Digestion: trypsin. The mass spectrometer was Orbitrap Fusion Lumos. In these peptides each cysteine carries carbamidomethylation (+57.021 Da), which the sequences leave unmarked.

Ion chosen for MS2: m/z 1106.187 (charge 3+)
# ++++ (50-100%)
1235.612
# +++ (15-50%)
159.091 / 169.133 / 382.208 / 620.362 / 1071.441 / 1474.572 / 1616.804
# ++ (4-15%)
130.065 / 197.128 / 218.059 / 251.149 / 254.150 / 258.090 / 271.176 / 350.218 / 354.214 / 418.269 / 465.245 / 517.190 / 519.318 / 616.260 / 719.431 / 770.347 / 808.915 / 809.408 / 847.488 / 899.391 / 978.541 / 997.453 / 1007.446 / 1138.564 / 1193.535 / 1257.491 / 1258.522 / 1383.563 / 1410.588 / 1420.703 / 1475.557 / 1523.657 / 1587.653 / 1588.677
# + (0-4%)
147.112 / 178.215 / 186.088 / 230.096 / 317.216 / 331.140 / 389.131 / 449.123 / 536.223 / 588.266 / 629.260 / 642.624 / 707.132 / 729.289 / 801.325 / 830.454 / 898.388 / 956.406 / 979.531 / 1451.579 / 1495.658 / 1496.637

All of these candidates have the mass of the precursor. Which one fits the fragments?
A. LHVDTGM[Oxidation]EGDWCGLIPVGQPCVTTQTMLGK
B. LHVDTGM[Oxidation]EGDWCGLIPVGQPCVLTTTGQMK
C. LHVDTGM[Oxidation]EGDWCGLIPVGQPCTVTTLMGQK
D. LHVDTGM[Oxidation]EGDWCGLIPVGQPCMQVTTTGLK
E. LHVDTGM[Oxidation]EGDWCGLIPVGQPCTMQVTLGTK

D fits best. In terms of matched b and y ions, the counts are 19 for A, 18 for B, 18 for C, 24 for D and 20 for E.

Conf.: confident, 99%
Labelled peaks: 147.112 y1, 317.216 y3, 418.269 y4, 519.318 y5, 620.362 y6, 719.431 y7, 847.488 y8, 978.541 y9, 1138.564 y10, 1235.612 y11, 1420.703 y13, 1616.804 y15, 808.915 y15++, 251.149 b2, 350.218 b3, 465.245 b4, 770.347 b7, 899.391 b8, 956.406 b9, 1071.441 b10, 536.223 b10++, 629.260 b11++, 1474.572 b13, 1587.653 b14, 830.454 y8-NH3, 1007.446 b10-CH4SO, 1523.657 b14-CH4SO, 169.133 PV-CO internal, 186.088 GQ internal, 197.128 PV internal, 218.059 CG internal, 230.096 PC-CO internal, 254.150 PVG internal, 258.090 PC internal, 331.140 CGL internal, 382.208 PVGQ internal, 389.131 PCM internal, 517.190 QPCM internal, 616.260 PCMQV internal, 159.091 immonium W